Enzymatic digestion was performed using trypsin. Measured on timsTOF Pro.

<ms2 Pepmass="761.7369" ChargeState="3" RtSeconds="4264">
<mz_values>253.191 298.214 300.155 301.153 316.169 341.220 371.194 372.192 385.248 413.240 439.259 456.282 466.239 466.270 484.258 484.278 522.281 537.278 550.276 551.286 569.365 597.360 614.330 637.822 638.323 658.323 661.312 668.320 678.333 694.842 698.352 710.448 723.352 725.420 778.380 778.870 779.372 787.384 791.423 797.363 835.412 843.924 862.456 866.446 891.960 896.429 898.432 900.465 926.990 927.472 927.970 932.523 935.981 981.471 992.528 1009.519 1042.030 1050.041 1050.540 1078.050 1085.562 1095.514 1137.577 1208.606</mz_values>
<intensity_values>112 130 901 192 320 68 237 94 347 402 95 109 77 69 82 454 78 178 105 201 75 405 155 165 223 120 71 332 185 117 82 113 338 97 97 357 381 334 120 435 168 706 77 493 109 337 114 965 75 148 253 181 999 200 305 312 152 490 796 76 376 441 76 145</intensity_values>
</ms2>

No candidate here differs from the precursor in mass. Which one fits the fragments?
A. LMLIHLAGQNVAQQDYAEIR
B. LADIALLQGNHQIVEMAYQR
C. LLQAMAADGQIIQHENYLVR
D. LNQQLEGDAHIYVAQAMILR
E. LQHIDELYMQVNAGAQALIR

B, which is LADIALLQGNHQIVEMAYQR.

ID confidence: 99%
Peak annotations: 935.98 = y16 2+, 900.47 = y15 2+, 300.16 = b3, 1050.54 = y18 2+ isotope, 843.92 = y14 2+, 1050.04 = y18 2+, 484.28 = b5, 797.36 = y6, 597.36 = b6, 413.24 = b4, 779.37 = y13-NH3 2+ isotope, 1085.56 = y19 2+, 778.87 = y13-NH3 2+, 385.25 = a4, 723.35 = y12 2+, 896.43 = y7, 787.38 = y13 2+, 668.32 = y5, 1009.52 = y8, 992.53 = y17 2+, 927.97 = y16-NH3 2+ isotope, 371.19 = internal ADIA, 638.32 = y10 2+ isotope, 537.28 = y4, 835.41 = y14-NH3 2+, 637.82 = y10 2+, 927.47 = y16-NH3 2+, 298.21 = internal IAL, 694.84 = y11 2+, 710.45 = b7, 456.28 = a5, 891.96 = y15-NH3 2+, 778.38 = y13-H2O 2+, 466.24 = y3, 1137.58 = y9, 926.99 = y16-H2O 2+, 569.37 = a6, 466.27 = b5-H2O, 341.22 = internal QIV